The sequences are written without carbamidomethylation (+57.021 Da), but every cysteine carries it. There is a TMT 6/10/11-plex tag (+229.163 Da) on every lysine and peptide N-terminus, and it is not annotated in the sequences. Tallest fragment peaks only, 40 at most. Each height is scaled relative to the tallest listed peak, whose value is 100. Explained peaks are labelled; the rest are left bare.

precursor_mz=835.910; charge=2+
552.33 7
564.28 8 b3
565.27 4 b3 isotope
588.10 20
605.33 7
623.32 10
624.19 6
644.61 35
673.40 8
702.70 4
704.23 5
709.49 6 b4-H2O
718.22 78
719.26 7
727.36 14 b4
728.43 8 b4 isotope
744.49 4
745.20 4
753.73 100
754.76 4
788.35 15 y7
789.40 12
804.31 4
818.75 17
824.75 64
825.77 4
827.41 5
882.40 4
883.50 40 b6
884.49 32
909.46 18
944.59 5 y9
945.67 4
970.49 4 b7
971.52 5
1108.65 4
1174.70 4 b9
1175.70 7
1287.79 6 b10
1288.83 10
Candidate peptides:
1) GNYYGVSGM(ox)LFAF | 0.99
Mods: oxidation on M9 | Elemental formula: C76[13C]4H112N15[15N]O21S | Intensity explained: 19% | Bond coverage: 6 of 12 | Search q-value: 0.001 | Protein: NAD(P) transhydrogenase, mitochondrial (PAPYR_8461, B0F474) | Location: 48-60 | Protein's organism: Paratrimastix pyriformis | Observed mass: 1669.805 Da | Order not fixed by the main ion series: G1-Y3, G5-V6, G8-M9, F11-F13

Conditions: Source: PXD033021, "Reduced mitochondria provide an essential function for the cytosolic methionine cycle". Sample source (organism): Paratrimastix pyriformis. The proteins underwent trypsin digestion. Spectra were acquired by CID fragmentation; the instrument was Orbitrap Fusion. Fragments were measured at unit resolution, so match them within 0.5 m/z.